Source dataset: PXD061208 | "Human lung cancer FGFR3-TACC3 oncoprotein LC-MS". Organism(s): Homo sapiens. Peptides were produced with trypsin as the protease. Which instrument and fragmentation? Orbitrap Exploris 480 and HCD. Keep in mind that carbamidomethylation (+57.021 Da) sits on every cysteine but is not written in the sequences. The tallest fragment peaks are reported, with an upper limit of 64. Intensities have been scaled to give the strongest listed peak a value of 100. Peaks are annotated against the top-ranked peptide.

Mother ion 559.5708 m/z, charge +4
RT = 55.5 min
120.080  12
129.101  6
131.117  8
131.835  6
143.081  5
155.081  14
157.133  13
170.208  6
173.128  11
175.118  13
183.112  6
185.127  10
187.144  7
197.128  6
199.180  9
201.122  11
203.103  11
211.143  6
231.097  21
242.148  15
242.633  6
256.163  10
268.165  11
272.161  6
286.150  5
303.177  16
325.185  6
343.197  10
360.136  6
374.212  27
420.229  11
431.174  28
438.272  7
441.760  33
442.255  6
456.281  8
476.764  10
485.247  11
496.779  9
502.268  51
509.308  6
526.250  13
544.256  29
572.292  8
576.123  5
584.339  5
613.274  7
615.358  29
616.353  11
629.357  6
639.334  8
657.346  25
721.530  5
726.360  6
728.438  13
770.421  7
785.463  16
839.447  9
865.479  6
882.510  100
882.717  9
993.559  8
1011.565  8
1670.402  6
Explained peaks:
- int. AA, 143.081
- int. PG, 155.081
- int. AI-CO, 157.133
- int. IS-CO, 173.128
- y1, 175.118
- int. IS-H2O, 183.112
- int. AI, 185.127
- int. IS, 201.122
- a2, 203.103
- b2, 231.097
- int. LQ, 242.148
- int. LAA, 256.163
- int. PGL, 268.165
- int. SLA, 272.161
- y3-NH3, 286.150
- y3, 303.177
- int. SLAA, 343.197
- b3, 360.136
- y4, 374.212
- b4, 431.174
- y9++, 441.760
- y5-NH3, 485.247
- y5, 502.268
- int. PGLIQ, 509.308
- b5-H2O, 526.250
- b5, 544.256
- y6, 615.358
- b6-H2O, 639.334
- b6, 657.346
- y7, 728.438
- b7, 770.421
- y8, 785.463
- b8-H2O, 839.447
- y9-NH3, 865.479
- y9, 882.510
- y10-NH3, 993.559
Interpretation: TEEAILISLAALQPGLIQAGAR
Estimated confidence: 0.99
Could also be: -
Modified residues: none
Molecular formula: C99H171N27O31
Calculated monoisotopic mass: 2234.2634 Da
Mass error: -4.2 ppm
Intensity explained: 75%
Bond coverage: 14 of 21
Precursor neutral mass: 2234.254 Da